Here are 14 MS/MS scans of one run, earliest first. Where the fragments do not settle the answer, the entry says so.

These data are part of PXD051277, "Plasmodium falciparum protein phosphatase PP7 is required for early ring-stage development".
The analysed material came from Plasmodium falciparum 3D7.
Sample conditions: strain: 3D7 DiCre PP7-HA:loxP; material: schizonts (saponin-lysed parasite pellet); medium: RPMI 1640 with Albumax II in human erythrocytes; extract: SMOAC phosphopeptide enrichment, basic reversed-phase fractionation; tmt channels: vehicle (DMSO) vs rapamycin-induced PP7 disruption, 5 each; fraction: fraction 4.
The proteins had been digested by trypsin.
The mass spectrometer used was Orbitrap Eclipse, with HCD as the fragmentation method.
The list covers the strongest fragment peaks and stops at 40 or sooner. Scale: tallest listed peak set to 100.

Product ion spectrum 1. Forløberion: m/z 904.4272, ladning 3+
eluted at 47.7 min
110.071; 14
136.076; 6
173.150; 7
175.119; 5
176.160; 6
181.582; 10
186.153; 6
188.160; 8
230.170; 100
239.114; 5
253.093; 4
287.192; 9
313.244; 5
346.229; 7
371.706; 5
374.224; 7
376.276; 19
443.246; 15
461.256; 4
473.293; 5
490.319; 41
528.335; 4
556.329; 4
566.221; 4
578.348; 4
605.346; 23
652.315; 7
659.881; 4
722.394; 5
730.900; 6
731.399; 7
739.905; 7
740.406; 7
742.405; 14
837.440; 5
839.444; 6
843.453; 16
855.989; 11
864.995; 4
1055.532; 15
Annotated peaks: 376.28 is y1, 490.32 is y2, 605.35 is y3, 742.41 is y4, 371.71 is y4^2, 843.45 is y5, 1055.53 is y7, 287.19 is b1, 374.22 is b2, 461.26 is b3, 473.29 is y2-NH3, 443.25 is b3-H2O, 556.33 is b4-H2O, 346.23 is a2, 239.11 is internal TH, 253.09 is internal HD, 566.22 is internal PDTHD, 110.07 is imm H, 136.08 is imm Y, 230.17 is intact tag
Hits:
1) [+229.1629]-GSSIK[+229.1629]S[+79.9663]NS[+79.9663]YNPDTHDNK[+229.1629] (30%)
2) [+229.1629]-GSSIK[+229.1629]S[+79.9663]NSY[+79.9663]NPDTHDNK[+229.1629] (20%)
3) [+229.1629]-GSSIK[+229.1629]SNS[+79.9663]Y[+79.9663]NPDTHDNK[+229.1629] (15%)
4) [+229.1629]-GSS[+79.9663]IK[+229.1629]S[+79.9663]NSYNPDTHDNK[+229.1629] (10%)
5) something unlisted (25%)
The doubt is over which residue is modified.

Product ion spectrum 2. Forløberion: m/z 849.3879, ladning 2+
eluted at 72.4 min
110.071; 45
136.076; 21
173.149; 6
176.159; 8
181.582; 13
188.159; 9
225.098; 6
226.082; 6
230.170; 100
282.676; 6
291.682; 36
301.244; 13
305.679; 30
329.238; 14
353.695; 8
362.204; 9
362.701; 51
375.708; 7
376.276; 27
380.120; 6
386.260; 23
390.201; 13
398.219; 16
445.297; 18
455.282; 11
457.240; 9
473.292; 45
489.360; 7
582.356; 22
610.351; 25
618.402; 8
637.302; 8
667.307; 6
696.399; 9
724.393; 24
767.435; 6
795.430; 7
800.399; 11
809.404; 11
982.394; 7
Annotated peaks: 376.28 is y1, 489.36 is y2, 618.40 is y3, 390.20 is b1, 667.31 is b3, 982.39 is b6-H3PO4, 362.20 is a1, 800.40 is precursor-H3PO4^2, 136.08 is imm Y, 230.17 is intact tag
Hits:
1) [+229.1629]-C[+57.0215]YNS[+79.9663]MDEIK[+229.1629] (99%)
Molecular formula: C63[13C]8H115N14[15N]2O25PS2
Source protein: HECT-type E3 ubiquitin transferase (PF3D7_1119400, Q8IIH3)
Protein positions: 1288-1296

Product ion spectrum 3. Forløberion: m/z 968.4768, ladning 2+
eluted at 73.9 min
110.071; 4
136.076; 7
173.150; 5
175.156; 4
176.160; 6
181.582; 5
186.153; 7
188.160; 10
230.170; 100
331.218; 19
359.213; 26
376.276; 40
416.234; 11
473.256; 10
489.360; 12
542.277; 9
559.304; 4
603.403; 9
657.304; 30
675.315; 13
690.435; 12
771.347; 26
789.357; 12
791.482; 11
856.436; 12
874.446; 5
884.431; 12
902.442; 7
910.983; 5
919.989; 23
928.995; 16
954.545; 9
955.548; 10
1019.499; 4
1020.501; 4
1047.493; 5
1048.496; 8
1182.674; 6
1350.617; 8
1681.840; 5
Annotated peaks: 376.28 is y1, 489.36 is y2, 603.40 is y3, 690.44 is y4, 791.48 is y5, 954.55 is y6, 359.21 is b1, 416.23 is b2, 473.26 is b3, 542.28 is b4-H3PO4, 657.30 is b5-H3PO4, 771.35 is b6-H3PO4, 884.43 is b7-H3PO4, 1047.49 is b8-H3PO4, 331.22 is a1, 136.08 is imm Y, 230.17 is intact tag, 955.55 is y6 isotope
Hits:
1) [+229.1629]-EGGS[+79.9663]DNIYTSNIK[+229.1629] (80%)
2) [+229.1629]-EGGSDNIY[+79.9663]TSNIK[+229.1629] (10%)
The doubt is over which residue is modified.
Source protein: Uncharacterized protein (PF3D7_0212500, O96205)
Protein positions: 3169-3181

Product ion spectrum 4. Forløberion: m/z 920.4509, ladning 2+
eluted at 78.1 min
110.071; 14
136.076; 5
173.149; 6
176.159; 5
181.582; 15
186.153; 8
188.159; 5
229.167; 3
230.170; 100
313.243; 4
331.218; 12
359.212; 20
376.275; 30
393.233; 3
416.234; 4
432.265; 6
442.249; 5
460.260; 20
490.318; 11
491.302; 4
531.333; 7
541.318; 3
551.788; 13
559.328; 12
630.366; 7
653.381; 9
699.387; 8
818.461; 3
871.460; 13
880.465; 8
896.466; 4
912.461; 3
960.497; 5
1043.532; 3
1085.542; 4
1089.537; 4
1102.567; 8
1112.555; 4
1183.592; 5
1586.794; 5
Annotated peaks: 376.28 is y1, 490.32 is y2, 653.38 is y3, 896.47 is y5, 1043.53 is y6, 359.21 is b1, 460.26 is b2, 559.33 is b3, 630.37 is b4, 1112.56 is y7-H3PO4, 1183.59 is y8-H3PO4, 442.25 is b2-H2O, 541.32 is b3-H2O, 699.39 is b5-H3PO4, 960.50 is b7-H3PO4, 1089.54 is b8-H3PO4, 331.22 is a1, 432.27 is a2, 531.33 is a3, 871.46 is precursor-H3PO4^2, 136.08 is imm Y, 230.17 is intact tag
Hits:
1) [+229.1629]-ETVAS[+79.9663]FNEYNK[+229.1629] (99%)
Molecular formula: C73[13C]8H125N16[15N]2O28P
Source protein: Formin 1 (PF3D7_0530900, Q8I3F9)
Protein positions: 1140-1150

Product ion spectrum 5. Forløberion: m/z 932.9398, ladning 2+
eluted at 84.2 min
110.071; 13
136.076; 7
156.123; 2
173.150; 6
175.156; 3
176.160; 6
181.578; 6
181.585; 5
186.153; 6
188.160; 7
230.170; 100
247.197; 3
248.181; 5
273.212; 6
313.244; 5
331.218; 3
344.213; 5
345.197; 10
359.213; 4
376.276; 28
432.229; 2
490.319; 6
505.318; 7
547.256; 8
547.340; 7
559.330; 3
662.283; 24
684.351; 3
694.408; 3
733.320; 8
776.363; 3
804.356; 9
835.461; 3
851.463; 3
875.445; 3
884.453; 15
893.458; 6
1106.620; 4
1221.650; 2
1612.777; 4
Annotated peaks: 376.28 is y1, 490.32 is y2, 547.34 is y3, 694.41 is y4, 345.20 is b1, 432.23 is b2, 547.26 is b3, 662.28 is b4, 733.32 is b5, 804.36 is b6, 776.36 is a6, 230.17 is intact tag
Hits:
1) [+229.1629]-DSDDAALS[+79.9663]SFGNK[+229.1629] (65%)
2) [+229.1629]-DSDDAALSS[+79.9663]FGNK[+229.1629] (35%)
The doubt is over which residue is modified.
Source protein: Myosin F, putative (PF3D7_1329100, Q8IE50)
Protein positions: 1653-1665

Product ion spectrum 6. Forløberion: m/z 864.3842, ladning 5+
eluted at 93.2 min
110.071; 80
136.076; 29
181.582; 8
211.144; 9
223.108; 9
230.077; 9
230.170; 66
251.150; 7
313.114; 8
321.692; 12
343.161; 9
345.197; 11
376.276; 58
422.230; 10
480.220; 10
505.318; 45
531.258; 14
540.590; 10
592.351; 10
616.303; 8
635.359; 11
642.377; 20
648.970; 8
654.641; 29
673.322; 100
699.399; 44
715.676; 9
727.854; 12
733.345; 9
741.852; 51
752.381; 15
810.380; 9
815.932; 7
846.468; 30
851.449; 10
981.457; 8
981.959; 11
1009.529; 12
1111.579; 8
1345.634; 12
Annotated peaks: 376.28 is y1, 505.32 is y2, 642.38 is y3, 321.69 is y3^2, 699.40 is y4, 846.47 is y5, 1009.53 is y6, 345.20 is b1, 422.23 is b5^2, 1345.63 is b9, 673.32 is b9^2, 741.85 is b10^2, 810.38 is b11^2, 540.59 is b11^3, 616.30 is b13^3, 981.46 is b14^2, 654.64 is b14^3, 733.35 is b10-NH3^2, 230.08 is internal DN, 251.15 is internal HL, 343.16 is internal DNI, 480.22 is internal HLND, 110.07 is imm H, 136.08 is imm Y, 230.17 is intact tag, 981.96 is b14^2 isotope
Hits:
1) [+229.1629]-DNIRDNIC[+57.0215]DHHLNDIS[+79.9663]YNDEDSQDTYFGHEK[+229.1629] (35%)
2) [+229.1629]-DNIRDNIC[+57.0215]DHHLNDISYNDEDS[+79.9663]QDTYFGHEK[+229.1629] (25%)
3) [+229.1629]-DNIRDNIC[+57.0215]DHHLNDISYNDEDSQDT[+79.9663]YFGHEK[+229.1629] (20%)
4) something unlisted (20%)
The doubt is over which residue is modified.
Source protein: Phospholipase DDHD1, putative (PF3D7_0814400, Q8IAY0)
Protein positions: 447-477

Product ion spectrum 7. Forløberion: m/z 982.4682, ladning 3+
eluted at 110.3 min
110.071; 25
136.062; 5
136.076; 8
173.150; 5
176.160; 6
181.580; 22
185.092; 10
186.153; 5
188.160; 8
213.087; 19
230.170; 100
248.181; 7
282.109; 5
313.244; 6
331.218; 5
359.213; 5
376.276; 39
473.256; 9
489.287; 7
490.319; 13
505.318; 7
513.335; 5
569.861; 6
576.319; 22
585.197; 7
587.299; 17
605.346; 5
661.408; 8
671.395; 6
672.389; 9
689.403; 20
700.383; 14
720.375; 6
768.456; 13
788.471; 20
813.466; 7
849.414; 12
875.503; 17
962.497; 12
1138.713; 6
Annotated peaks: 376.28 is y1, 490.32 is y2, 605.35 is y3, 720.38 is y4, 849.41 is y5, 962.50 is y6, 331.22 is b1, 489.29 is b3, 576.32 is b4, 689.40 is b5, 788.47 is b6, 875.50 is b7, 671.40 is b5-H2O, 661.41 is a5, 230.17 is intact tag
Hits:
1) [+229.1629]-TSASIVSPDS[+79.9663]MGDVNNVIEDDNK[+229.1629] (90%)
2) [+229.1629]-TSASIVS[+79.9663]PDSMGDVNNVIEDDNK[+229.1629] (10%)
The doubt is over which residue is modified.
Molecular formula: C113[13C]8H200N29[15N]2O49PS

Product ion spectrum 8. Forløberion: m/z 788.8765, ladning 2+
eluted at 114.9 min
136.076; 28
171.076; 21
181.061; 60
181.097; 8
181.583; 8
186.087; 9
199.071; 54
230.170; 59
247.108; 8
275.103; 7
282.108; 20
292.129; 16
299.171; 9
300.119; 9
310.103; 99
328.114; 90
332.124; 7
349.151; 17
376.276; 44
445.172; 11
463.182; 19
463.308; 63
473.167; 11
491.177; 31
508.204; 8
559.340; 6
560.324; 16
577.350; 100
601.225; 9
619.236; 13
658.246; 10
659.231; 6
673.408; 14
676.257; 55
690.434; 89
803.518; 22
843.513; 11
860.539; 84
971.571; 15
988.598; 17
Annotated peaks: 376.28 is y1, 463.31 is y2, 577.35 is y3, 690.43 is y4, 803.52 is y5, 860.54 is y6, 988.60 is y7, 559.34 is y3-H2O, 560.32 is y3-NH3, 673.41 is y4-NH3, 843.51 is y6-NH3, 971.57 is y7-NH3, 199.07 is b2-H3PO4, 328.11 is b3-H3PO4, 491.18 is b4-H3PO4, 619.24 is b5-H3PO4, 676.26 is b6-H3PO4, 186.09 is internal QG, 292.13 is internal YQ, 299.17 is internal QGL, 349.15 is internal YQG, 136.08 is imm Y, 230.17 is intact tag
Hits:
1) [+42.0106]-SS[+79.9663]EYQGLLNSK[+229.1629] (60%)
2) [+42.0106]-S[+79.9663]SEYQGLLNSK[+229.1629] (35%)
The doubt is over which residue is modified.
Source protein: COPI associated protein (PF3D7_1409400, Q8IM01)
Protein positions: 2-12

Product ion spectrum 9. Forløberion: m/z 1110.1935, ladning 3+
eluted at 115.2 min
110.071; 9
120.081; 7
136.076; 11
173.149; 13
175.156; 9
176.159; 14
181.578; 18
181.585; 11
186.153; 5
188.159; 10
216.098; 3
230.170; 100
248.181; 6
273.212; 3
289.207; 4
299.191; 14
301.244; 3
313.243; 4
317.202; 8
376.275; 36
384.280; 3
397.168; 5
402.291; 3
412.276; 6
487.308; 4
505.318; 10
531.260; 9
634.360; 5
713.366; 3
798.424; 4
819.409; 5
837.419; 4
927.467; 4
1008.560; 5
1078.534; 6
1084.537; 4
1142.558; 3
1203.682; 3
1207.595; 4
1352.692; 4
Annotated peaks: 376.28 is y1, 505.32 is y2, 634.36 is y3, 397.17 is b1, 487.31 is y2-H2O, 412.28 is b2-H3PO4, 819.41 is b5-H3PO4, 120.08 is imm F, 136.08 is imm Y, 230.17 is intact tag
Hits:
1) [+229.1629]-S[+79.9663]LYEDGENFITRNEPITNEYEEK[+229.1629] (60%)
2) [+229.1629]-SLYEDGENFITRNEPIT[+79.9663]NEYEEK[+229.1629] (15%)
3) [+229.1629]-SLYEDGENFITRNEPITNEY[+79.9663]EEK[+229.1629] (10%)
4) [+229.1629]-SLYEDGENFIT[+79.9663]RNEPITNEYEEK[+229.1629] (5%)
The doubt is over which residue is modified.
Source protein: DNA repair protein RAD2, putative (PF3D7_0206000, O96154)
Protein positions: 850-872

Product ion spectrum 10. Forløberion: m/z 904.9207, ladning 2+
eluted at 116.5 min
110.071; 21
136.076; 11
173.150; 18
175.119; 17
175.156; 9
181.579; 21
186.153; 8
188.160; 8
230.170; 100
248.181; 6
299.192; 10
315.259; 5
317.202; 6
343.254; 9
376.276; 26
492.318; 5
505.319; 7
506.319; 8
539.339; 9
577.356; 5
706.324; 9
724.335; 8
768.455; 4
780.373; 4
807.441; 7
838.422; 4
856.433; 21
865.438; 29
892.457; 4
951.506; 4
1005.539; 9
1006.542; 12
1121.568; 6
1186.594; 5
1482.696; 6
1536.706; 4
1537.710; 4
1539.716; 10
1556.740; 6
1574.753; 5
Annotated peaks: 175.12 is y1, 892.46 is y7, 1005.54 is y8, 706.32 is b4-H3PO4, 136.08 is imm Y, 230.17 is intact tag
Hits:
1) [+229.1629]-S[+79.9663]YEDILTC[+57.0215]TIER (70%)
2) [+229.1629]-SY[+79.9663]EDILTC[+57.0215]TIER (15%)
3) something unlisted (15%)
The doubt is over which residue is modified.
Source protein: Uncharacterized protein (PF3D7_0504800, C0H4C4)
Protein positions: 127-138

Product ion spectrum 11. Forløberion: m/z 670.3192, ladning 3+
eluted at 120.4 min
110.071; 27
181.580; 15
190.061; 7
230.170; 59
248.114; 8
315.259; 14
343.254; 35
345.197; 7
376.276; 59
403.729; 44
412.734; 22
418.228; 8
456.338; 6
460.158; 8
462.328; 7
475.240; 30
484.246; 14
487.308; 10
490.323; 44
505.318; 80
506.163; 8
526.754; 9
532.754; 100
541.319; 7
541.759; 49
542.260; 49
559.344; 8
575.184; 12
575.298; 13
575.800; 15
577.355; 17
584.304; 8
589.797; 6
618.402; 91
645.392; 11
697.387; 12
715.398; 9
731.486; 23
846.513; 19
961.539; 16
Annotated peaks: 376.28 is y1, 505.32 is y2, 618.40 is y3, 731.49 is y4, 846.51 is y5, 961.54 is y6, 343.25 is b1, 490.32 is b2, 577.36 is b3, 487.31 is y2-H2O, 559.34 is b3-H2O, 315.26 is a1, 462.33 is a2, 110.07 is imm H, 230.17 is intact tag
Hits:
1) [+229.1629]-LFSS[+79.9663]S[+79.9663]HDDILEK[+229.1629] (95%)
Molecular formula: C77[13C]8H137N17[15N]2O32P2
Source protein: Phosphatidylinositol 4-kinase, putative (PF3D7_0419900, B9ZSJ6)
Protein positions: 2036-2047

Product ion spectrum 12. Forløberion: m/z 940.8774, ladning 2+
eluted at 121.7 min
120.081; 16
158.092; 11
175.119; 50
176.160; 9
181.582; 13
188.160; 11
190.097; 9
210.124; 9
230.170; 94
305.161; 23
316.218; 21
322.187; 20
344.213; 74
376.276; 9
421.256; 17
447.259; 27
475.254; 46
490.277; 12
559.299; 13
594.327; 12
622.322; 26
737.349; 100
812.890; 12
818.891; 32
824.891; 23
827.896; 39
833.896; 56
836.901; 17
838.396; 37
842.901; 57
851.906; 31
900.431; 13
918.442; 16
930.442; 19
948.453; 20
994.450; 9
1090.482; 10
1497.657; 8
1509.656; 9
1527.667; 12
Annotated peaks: 175.12 is y1, 322.19 is y2, 421.26 is y3, 344.21 is b1, 475.25 is b2, 622.32 is b3, 737.35 is b4, 838.40 is b5, 158.09 is y1-NH3, 305.16 is y2-NH3, 490.28 is y4-H3PO4, 994.45 is b7-H3PO4, 316.22 is a1, 447.26 is a2, 594.33 is a3, 120.08 is imm F, 230.17 is intact tag
Hits:
1) [+229.1629]-NMFDTSS[+79.9663]NSS[+79.9663]VFR (35%)
2) [+229.1629]-NMFDTSSNS[+79.9663]S[+79.9663]VFR (35%)
3) [+229.1629]-NMFDTS[+79.9663]SNSS[+79.9663]VFR (25%)
The doubt is over which residue is modified.
Source protein: Serine/threonine-protein phosphatase (PF3D7_1466100, Q8IKH5)
Protein positions: 442-454

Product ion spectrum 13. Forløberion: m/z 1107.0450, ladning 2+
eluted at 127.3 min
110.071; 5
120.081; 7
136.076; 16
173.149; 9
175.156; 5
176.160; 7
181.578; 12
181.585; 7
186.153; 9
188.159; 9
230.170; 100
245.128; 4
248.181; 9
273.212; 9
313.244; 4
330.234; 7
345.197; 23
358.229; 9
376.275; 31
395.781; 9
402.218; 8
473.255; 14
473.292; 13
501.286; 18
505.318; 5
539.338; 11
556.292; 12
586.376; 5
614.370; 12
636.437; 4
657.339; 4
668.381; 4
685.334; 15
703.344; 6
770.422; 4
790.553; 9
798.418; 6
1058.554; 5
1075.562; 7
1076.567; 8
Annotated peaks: 376.28 is y1, 539.34 is y2, 668.38 is y3, 1075.56 is y6, 358.23 is b1, 473.26 is b2, 556.29 is b3-H3PO4, 685.33 is b4-H3PO4, 798.42 is b5-H3PO4, 330.23 is a1, 120.08 is imm F, 136.08 is imm Y, 230.17 is intact tag, 1076.57 is y6 isotope
Hits:
1) [+229.1629]-QDT[+79.9663]EIIEPFYEYK[+229.1629] (80%)
2) [+229.1629]-QDTEIIEPFY[+79.9663]EYK[+229.1629] (15%)
The doubt is over which residue is modified.
Source protein: Uncharacterized protein (PF3D7_0704300, A0A143ZVW7)
Protein positions: 1634-1646

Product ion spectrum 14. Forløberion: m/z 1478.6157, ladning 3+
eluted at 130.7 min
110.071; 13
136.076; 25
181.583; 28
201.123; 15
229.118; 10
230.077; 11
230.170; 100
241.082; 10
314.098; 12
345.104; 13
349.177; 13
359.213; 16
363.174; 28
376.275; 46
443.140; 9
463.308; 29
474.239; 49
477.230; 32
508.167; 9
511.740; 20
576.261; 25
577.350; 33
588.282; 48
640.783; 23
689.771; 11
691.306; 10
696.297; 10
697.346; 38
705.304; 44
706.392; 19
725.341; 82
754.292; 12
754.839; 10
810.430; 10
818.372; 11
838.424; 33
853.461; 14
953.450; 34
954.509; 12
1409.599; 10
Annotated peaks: 376.28 is y1, 463.31 is y2, 577.35 is y3, 706.39 is y4, 853.46 is y5, 954.51 is y6, 359.21 is b1, 474.24 is b2, 588.28 is b3, 725.34 is b4, 363.17 is b4^2, 838.42 is b5, 953.45 is b6, 477.23 is b6^2, 689.77 is b9^2, 754.29 is b10^2, 511.74 is b7-H3PO4^2, 576.26 is b8-H3PO4^2, 640.78 is b9-H3PO4^2, 1409.60 is b10-H3PO4, 705.30 is b10-H3PO4^2, 754.84 is b11-H3PO4^2, 697.35 is a4, 810.43 is a5, 201.12 is internal ID-CO, 229.12 is internal ID, 230.08 is internal DN, 345.10 is internal NDD, 508.17 is internal YNDD, 110.07 is imm H, 136.08 is imm Y, 230.17 is intact tag
Hits:
1) [+229.1629]-EDNHIDS[+79.9663]EEEVLYNDDIDLEEDQES[+79.9663]DTFENSK[+229.1629] (55%)
2) [+229.1629]-EDNHIDS[+79.9663]EEEVLY[+79.9663]NDDIDLEEDQESDTFENSK[+229.1629] (40%)
The doubt is over which residue is modified.
Source protein: Small subunit rRNA processing factor, putative (PF3D7_1207100, Q8I5X4)
Protein positions: 114-145